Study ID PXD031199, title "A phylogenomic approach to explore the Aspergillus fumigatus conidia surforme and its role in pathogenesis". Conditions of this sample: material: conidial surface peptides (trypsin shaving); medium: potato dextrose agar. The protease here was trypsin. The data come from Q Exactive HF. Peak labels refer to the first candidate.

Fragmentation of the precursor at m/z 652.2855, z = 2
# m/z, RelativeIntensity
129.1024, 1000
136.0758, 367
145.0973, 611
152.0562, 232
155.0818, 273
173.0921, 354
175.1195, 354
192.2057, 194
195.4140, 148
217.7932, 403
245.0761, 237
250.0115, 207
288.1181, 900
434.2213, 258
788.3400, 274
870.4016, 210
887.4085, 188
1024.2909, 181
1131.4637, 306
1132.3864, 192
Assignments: y6+ at 788.34; y7+ +V at 887.41; b2+ +TA at 173.09; b3+ +D at 288.12; b2-H2O+ at 155.08; a2+ at 145.10; internal-DE at 245.08
Best candidate: TADEVEERPEE
Chance of being right: 90%
Molecular formula: C52H82N14O25
Mass error: -0.8 ppm
Cleavages seen: 4 of 10
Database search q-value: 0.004
Specificity: one end was not made by the enzyme
Residues whose order the peaks leave open: T1-A2, E6-E11